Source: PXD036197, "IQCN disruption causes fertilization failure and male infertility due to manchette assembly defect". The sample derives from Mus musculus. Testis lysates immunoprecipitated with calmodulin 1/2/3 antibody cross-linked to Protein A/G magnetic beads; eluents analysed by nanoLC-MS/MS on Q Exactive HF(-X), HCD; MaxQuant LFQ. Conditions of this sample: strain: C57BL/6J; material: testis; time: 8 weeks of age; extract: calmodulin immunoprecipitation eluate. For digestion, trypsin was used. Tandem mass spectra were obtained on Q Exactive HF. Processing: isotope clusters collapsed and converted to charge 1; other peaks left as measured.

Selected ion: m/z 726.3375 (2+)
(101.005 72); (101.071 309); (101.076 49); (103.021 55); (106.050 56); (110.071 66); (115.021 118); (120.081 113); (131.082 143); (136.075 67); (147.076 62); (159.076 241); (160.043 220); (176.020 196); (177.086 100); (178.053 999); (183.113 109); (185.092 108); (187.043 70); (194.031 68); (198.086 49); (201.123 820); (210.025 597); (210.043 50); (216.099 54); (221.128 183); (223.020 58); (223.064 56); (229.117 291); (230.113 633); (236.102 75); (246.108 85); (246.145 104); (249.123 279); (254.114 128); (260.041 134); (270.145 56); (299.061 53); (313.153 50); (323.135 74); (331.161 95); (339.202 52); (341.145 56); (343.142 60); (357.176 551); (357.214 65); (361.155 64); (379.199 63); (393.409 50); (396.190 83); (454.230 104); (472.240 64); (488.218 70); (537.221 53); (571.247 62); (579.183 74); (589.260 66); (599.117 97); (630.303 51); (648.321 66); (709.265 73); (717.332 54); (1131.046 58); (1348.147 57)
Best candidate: DIQMTQSPSSLSAS (very strong)
PTMs: none
Elemental formula: C58H98N16O25S
Calculated mass: 1450.6610 Da
Mass error: -0.4 ppm
Explained intensity: 33%
Cleavages seen: 8 of 13
Termini: one end was not made by the enzyme
Fragment ions:
101.071	immonium Q
106.050	y1
159.076	y2-H2O
177.086	y2
201.123	a2
229.117	b2
246.108	y3-H2O
343.142	int. QMT-H2O
357.176	b3
361.155	int. QMT
472.240	int. PSSLS
488.218	b4
571.247	b5-H2O
589.260	b5
630.303	y7-H2O
648.321	y7
717.332	b6